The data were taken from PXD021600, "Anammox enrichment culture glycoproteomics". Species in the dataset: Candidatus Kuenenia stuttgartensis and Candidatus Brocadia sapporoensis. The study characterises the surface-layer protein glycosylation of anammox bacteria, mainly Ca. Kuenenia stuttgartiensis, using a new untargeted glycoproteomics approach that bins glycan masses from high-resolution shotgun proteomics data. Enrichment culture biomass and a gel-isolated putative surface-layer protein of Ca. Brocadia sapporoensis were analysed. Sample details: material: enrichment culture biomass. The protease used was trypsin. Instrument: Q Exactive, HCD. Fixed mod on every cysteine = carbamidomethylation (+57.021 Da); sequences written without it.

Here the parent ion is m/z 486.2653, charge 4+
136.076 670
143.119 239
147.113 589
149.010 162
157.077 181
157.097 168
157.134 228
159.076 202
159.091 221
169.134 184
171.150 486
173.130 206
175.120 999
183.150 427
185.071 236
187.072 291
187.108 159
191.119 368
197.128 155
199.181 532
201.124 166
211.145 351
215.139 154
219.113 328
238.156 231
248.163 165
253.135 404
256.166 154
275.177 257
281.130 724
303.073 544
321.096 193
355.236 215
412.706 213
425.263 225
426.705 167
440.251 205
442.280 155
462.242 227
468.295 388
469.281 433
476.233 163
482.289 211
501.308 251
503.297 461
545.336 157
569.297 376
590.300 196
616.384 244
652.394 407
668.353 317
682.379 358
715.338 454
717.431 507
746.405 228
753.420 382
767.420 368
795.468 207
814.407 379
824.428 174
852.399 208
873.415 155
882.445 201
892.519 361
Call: VVGRDESLGHPLLYGTTK
Confidence in the match: 90%
Precursor mass error: +0.1 ppm
Share of listed intensity explained: 19%
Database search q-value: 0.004
Observed mass: 1941.032 Da
Marked peaks: 136.076 is immonium Y, 147.113 is y1, 171.150 is a2, 238.156 is b3-H2O, 248.163 is y2, 256.166 is b3, 569.297 is y5, 682.379 is y6, 795.468 is y7, 892.519 is y8